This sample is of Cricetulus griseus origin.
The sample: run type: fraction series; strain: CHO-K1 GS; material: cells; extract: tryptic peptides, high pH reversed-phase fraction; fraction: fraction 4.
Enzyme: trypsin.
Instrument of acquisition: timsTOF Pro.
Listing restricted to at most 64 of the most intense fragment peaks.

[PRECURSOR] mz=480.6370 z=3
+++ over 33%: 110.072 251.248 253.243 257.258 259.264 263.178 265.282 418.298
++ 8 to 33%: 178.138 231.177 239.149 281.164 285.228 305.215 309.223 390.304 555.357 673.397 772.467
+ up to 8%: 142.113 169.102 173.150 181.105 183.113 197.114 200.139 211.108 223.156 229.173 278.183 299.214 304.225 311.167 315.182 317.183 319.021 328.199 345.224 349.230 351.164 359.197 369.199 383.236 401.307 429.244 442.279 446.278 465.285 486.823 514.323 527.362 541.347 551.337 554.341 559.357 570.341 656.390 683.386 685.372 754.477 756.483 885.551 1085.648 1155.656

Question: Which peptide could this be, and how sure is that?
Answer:
1. (tmtpro)-IHLVNLTGLR, probability 99%

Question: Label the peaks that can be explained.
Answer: 110.072 is imm(H); 278.183 is b2++; 305.215 is intact tag; 328.199 is y3-NH3; 345.224 is y3; 390.304 is a1; 418.298 is b1; 429.244 is y4-NH3; 527.362 is a2; 541.347 is y5-H2O; 555.357 is b2; 559.357 is y5; 673.397 is y6; 772.467 is y7; 885.551 is y8

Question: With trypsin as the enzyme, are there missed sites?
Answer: Missed cleavages: none.

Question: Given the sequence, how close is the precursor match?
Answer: m/z (calc) = 480.6388; error = -3.7 ppm.

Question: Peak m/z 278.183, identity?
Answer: Peak m/z 278.183 -> b2++: the first 2 residues (IH), charge 2+.

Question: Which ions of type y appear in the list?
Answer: y3, y5, y6, y7 and y8.